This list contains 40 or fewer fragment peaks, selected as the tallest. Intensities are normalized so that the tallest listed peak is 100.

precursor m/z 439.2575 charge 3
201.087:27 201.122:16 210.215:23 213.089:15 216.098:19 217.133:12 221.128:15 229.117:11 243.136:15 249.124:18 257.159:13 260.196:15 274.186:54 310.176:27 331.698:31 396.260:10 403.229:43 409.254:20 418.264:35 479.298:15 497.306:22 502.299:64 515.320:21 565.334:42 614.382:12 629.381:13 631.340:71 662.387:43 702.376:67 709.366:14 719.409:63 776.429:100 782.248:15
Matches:
  KIATTVAEVEVR | 99%
Elemental formula: C57H102N16O19
Error: -0.0 ppm
Intensity explained: 40%
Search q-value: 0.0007
Protein match: DNA-directed RNA polymerase subunit beta' (rpoC2, B1XHW1)
Observed mass: 1314.751 Da
Annotated peaks:
* 243.136 = y4-17^2
* 257.159 = y2-17
* 274.186 = y2
* 396.260 = b4-18
* 403.229 = y3
* 497.306 = b5-18
* 502.299 = y4
* 515.320 = b5
* 614.382 = b6
* 631.340 = y5
* 702.376 = y6

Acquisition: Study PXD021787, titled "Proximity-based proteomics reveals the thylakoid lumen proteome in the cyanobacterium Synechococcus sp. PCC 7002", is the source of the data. Organisms in this study: Synechococcus sp. and Picosynechococcus sp. PCC 7002. The sample: strain: PCC 7002; material: cells; medium: A+ medium, 37 °C, continuous light; treatment: biotin-phenol 2.5 mM 30 min then H2O2 10 mM 1 min (APEX2 labelling); extract: streptavidin enrichment of biotinylated proteins, on-bead trypsin digest. Enzyme: trypsin. Which instrument? Q Exactive HF-X. Note that fragments of known charge are reported as if singly charged.